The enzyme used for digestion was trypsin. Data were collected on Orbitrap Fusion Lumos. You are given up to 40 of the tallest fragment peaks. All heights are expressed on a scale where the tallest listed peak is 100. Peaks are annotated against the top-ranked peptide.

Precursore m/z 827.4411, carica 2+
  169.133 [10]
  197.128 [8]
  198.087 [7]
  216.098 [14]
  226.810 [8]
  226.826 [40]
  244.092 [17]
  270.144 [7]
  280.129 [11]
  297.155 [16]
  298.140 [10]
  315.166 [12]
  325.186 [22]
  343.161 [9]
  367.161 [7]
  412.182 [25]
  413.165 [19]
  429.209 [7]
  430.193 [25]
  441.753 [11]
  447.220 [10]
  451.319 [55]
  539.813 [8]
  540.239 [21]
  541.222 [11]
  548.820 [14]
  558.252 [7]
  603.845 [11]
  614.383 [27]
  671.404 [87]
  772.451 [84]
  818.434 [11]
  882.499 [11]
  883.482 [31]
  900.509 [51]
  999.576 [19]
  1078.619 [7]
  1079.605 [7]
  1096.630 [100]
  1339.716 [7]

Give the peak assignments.
451.32 is y1, 614.38 is y2, 671.40 is y3, 772.45 is y4, 900.51 is y5, 999.58 is y6, 1096.63 is y7, 548.82 is y7 2+, 1339.72 is y9, 216.10 is b2, 315.17 is b3, 430.19 is b4, 558.25 is b5, 882.50 is y5-H2O, 883.48 is y5-NH3, 1078.62 is y7-H2O, 1079.61 is y7-NH3, 539.81 is y7-H2O 2+, 603.85 is y8-H2O 2+, 198.09 is b2-H2O, 297.16 is b3-H2O, 298.14 is b3-NH3, 412.18 is b4-H2O, 413.17 is b4-NH3, 540.24 is b5-H2O, 541.22 is b5-NH3, 818.43 is precursor-H2O 2+, 169.13 is internal-PV-CO, 197.13 is internal-PV, 244.09 is internal-DQ, 325.19 is internal-QPV, 343.16 is internal-VDQ

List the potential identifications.
QSVDQPVQTGYK[TMTpro] [secure, 99%]